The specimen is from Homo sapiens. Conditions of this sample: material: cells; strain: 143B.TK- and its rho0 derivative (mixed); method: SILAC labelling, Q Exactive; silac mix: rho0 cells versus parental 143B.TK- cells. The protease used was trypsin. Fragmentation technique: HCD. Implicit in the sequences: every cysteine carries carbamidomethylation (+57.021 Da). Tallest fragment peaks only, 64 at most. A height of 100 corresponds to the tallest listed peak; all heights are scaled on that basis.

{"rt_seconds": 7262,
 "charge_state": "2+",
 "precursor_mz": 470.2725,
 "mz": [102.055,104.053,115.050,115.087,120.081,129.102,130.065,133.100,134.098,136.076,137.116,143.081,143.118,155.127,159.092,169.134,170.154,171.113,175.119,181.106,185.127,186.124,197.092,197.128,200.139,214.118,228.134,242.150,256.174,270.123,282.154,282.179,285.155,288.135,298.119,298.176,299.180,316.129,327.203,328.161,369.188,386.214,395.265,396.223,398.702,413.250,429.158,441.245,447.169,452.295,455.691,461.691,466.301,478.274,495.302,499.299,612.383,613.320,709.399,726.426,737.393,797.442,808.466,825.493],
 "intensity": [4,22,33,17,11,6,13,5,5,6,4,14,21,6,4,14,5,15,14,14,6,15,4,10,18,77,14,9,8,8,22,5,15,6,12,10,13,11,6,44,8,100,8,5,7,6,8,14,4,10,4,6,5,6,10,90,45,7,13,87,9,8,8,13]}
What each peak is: 175.12 is y_1; 386.21 is y_3; 499.30 is y_4; 612.38 is y_5; 726.43 is y_6; 825.49 is y_7; 413.25 is y_7++; 115.05 is b_1; 214.12 is b_2; 328.16 is b_3; 441.25 is b_4; 369.19 is y_3-NH3; 709.40 is y_6-NH3; 808.47 is y_7-NH3; 186.12 is a_2; 200.14 is internal NI-CO; 228.13 is internal NI; 327.20 is internal VNI
Peptide: [+43.0058]-AVNILPNR
ID confidence: confident, 99%
Monoisotopic mass: 938.5298 Da | Precursor mass error: +0.7 ppm | Share of listed intensity explained: 59% | Protein: WD repeat-containing protein 55 (WDR55, Q9H6Y2) | Order taken from the database: P6-N7